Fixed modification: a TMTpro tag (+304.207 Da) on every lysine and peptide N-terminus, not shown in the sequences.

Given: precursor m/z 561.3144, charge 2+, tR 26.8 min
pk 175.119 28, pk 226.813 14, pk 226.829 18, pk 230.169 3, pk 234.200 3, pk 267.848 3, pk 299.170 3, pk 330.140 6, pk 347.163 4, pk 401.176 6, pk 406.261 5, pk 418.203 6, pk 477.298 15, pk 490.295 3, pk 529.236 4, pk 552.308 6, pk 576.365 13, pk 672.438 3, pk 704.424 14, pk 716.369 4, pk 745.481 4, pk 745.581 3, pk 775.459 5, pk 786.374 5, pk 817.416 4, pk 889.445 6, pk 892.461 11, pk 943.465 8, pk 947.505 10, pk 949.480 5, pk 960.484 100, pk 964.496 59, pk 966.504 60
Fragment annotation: 175.119 = y1+ | 477.298 = b2+ | 704.424 = b4+ | 576.365 = b3+ | 947.505 = b7+ | 552.308 = precursor-H2O++ | 401.176 = y4-NH3+ | 330.140 = y3-NH3+ | 418.203 = y4+ | 406.261 = b1+ | 775.459 = b5+ | 716.369 = y7+ | 529.236 = y5-NH3+ | 347.163 = y3+ | 299.170 = internal AVQ
Peptide call: TAVQAGDR (prob. 99%)
Formula: C40[13C]7H81N13[15N]2O16
Monoisotopic mass: 1120.6161 Da
Mass error: -1.7 ppm
Matched intensity: 29%
Cleavages seen: 6 of 7
From protein: Cell wall surface anchor family protein (Bd0884, Q6MPH0)
Species: Bdellovibrio bacteriovorus
Precursor neutral mass: 1120.614 Da
Residues whose order the peaks leave open: G6-D7

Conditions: Species: Bdellovibrio bacteriovorus HD100. The sample: strain: HD100 and K-12 MG1655; material: cell pellet; genotype: wild type; medium: Ca/HEPES buffer. Cleavage enzyme: trypsin. Acquisition instrument: Orbitrap Fusion Lumos.